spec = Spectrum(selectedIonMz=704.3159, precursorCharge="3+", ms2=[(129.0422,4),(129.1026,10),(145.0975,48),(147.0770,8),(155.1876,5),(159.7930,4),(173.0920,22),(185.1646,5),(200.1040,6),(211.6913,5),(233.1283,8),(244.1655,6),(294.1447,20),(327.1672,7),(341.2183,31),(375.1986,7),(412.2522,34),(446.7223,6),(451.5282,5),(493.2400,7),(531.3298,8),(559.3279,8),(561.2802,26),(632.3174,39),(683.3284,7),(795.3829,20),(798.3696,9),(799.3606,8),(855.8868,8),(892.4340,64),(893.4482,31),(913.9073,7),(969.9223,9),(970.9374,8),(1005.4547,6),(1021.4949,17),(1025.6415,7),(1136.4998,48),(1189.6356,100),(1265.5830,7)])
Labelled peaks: {"a2": 145.10, "b2": 173.09, "y3": 375.20, "y7++": 446.72, "y4": 561.28, "y5": 632.32, "y11++": 683.33, "y6": 795.38, "y13++": 798.37, "y14++": 855.89, "y7": 892.43, "y16++": 969.92, "y17++": 1005.45, "y9": 1136.50}
Match: TANNDTETKDEPYAWEAR
Probability: 99%
Molecular formula: C89H131N25O35; Theoretical neutral mass: 2109.9239 Da; Bonds covered: 11 of 17; Stretches of unproven order: T6-E7, T8-K9, D10-E11, E16-R18

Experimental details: The study covers Spodoptera frugiperda and Trichoplusia ni. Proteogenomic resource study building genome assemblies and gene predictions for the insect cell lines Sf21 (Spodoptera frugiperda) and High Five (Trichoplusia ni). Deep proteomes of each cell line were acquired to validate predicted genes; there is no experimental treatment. Sample details: strain: High Five; material: cells; extract: tryptic peptides, high pH reversed-phase prefractionated; method: MaxQuant Andromeda peak list, HCD FTMS. Protease: trypsin. Charge deconvolution was applied to those fragments whose charge was readable.